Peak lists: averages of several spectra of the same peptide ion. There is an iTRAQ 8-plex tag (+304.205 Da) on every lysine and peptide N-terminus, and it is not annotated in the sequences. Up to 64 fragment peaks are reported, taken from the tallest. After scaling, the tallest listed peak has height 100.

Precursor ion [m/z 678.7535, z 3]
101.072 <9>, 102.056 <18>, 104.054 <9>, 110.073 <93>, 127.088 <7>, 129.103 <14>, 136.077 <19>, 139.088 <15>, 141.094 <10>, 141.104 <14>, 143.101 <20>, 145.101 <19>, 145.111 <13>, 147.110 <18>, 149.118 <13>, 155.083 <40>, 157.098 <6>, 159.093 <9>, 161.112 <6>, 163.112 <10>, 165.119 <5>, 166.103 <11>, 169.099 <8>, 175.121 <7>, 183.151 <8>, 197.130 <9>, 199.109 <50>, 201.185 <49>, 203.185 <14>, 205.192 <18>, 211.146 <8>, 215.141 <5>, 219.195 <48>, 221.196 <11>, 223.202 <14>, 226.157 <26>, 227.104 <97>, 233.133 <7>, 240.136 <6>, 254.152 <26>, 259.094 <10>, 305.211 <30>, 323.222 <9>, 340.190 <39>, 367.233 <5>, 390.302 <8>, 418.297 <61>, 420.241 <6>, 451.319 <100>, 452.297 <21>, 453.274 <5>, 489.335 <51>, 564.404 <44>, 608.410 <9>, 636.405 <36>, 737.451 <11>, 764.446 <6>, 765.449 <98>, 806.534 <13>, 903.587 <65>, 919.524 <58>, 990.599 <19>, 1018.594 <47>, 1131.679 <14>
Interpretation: LAFEPGVIPELLK - 99%
Mods: only the fixed ones | Elemental formula: C83[13C]14H160N20[15N]2O24 | Calculated mass: 2033.2386 Da | Protein: Histidine biosynthesis bifunctional protein HisB (hisB, P06987) | Residues: 30-42 | Residues the ladder does not order: P5-G6, E10-L11
Labelled peaks: 451.319 [y1]; 564.404 [y2]; 806.534 [y4]; 903.587 [y5]; 452.297 [y5²⁺]; 418.297 [b1]; 489.335 [b2]; 636.405 [b3]; 765.449 [b4]; 919.524 [b6]; 1018.594 [b7]; 1131.679 [b8]; 390.302 [a1]; 608.410 [a3]; 737.451 [a4]; 990.599 [a7]; 127.088 [PG-CO internal]; 129.103 [GV-CO internal]; 155.083 [PG internal]; 157.098 [GV internal]; 183.151 [IP-CO internal]; 199.109 [EP-CO internal]; 211.146 [IP internal]; 227.104 [EP internal]; 254.152 [PGV internal]; 340.190 [IPE internal]; 367.233 [PGVI internal]; 453.274 [IPEL internal]; 102.056 [imm. E]; 305.211 [intact tag]

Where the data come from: The origin of the sample is Escherichia coli. Acquired with HCD fragmentation.